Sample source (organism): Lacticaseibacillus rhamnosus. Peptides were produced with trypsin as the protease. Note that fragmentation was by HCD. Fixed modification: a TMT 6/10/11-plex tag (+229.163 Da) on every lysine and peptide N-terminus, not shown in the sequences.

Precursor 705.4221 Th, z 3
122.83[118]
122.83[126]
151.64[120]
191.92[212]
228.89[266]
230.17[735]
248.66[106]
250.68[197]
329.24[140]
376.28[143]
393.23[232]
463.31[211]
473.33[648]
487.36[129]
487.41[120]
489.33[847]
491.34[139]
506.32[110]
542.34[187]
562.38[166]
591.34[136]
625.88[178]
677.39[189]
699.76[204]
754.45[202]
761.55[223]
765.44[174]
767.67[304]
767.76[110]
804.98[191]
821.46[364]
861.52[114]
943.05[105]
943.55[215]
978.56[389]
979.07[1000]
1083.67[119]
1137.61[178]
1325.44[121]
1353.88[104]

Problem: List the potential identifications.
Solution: {"YLTGTVGTDFKPK": "99%"}

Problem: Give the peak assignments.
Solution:
  376.28 y1
  473.33 y2
  489.33 y4++
  625.88 y7++
  754.45 y10++
  804.98 y11++
  861.52 y12++
  393.23 b1
  506.32 b2
  765.44 b5
  1137.61 b9
  821.46 b11++
  699.76 parent-NH3+++
  230.17 whole tag

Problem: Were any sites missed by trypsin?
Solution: Zero.

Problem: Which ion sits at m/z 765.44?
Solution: You are looking at b5 at m/z 765.44, which corresponds to the first 5 residues (YLTGT), charge 1+.

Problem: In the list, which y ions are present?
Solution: y1, y2, y4, y7, y10, y11 and y12.